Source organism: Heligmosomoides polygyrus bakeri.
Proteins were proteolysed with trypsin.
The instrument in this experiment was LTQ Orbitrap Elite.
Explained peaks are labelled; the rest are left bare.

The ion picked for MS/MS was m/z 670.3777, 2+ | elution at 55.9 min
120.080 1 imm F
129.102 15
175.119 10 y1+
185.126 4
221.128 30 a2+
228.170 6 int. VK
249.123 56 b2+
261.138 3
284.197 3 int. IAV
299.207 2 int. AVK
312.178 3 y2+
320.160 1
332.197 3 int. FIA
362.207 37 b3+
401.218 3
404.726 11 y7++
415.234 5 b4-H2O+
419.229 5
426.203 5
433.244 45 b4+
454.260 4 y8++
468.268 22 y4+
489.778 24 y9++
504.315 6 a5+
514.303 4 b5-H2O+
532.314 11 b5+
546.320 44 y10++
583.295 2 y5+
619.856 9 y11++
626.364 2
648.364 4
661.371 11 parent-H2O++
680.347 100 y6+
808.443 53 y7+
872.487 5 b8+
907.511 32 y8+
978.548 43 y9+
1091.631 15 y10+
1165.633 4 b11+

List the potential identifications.
TFIAVKPDGVHR
Certainty: high, 99%
Next best: -

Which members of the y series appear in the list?
y1, y2, y4, y5, y6, y7, y8, y9, y10 and y11.

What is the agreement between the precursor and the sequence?
Error in ppm: 0.0 (calculated m/z 670.3777).